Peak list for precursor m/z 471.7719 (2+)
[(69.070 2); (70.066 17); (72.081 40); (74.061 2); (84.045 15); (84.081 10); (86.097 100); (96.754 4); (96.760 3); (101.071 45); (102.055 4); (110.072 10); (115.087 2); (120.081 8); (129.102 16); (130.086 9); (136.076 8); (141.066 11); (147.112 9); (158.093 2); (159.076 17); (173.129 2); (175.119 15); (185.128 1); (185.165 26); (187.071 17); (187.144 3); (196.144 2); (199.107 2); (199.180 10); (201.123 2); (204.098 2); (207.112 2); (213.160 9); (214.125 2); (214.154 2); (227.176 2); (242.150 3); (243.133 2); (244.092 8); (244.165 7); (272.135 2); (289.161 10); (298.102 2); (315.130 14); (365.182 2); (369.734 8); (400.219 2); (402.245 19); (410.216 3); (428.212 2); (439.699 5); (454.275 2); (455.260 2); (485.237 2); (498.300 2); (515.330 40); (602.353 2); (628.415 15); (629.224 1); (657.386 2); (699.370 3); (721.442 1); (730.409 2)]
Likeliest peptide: ADQILINR
P(correct): 99%
Modified residues: none
Molecular formula: C40H71N13O13
Calculated mass: 941.5294 Da
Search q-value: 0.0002
Source protein: Glutamate dehydrogenase (TRIADDRAFT_36699, B3SB32)
Residues: 364-371
Observed mass: 941.529 Da
Fragment annotation: {"imm L/I": 86.097, "imm Q": 101.071, "y4": 515.330, "y3": 402.245, "a2": 159.076, "b2": 187.071, "imm Q-NH3": 84.045, "y5": 628.415, "y1": 175.119, "b3": 315.130, "y2": 289.161, "int. IL-CO": 199.180, "int. DQ": 244.092, "int. QI": 242.150, "b3-NH3": 298.102, "y2-NH3": 272.135, "y1-NH3": 158.093, "y4-NH3": 498.300, "int. QI-CO": 214.154, "int. IL": 227.176, "b4": 428.212, "a4": 400.219}

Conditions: The sample was sourced from Trichoplax sp. H2. Conditions of this sample: material: whole animals. Proteins were digested with trypsin. These are HCD spectra acquired on Q Exactive.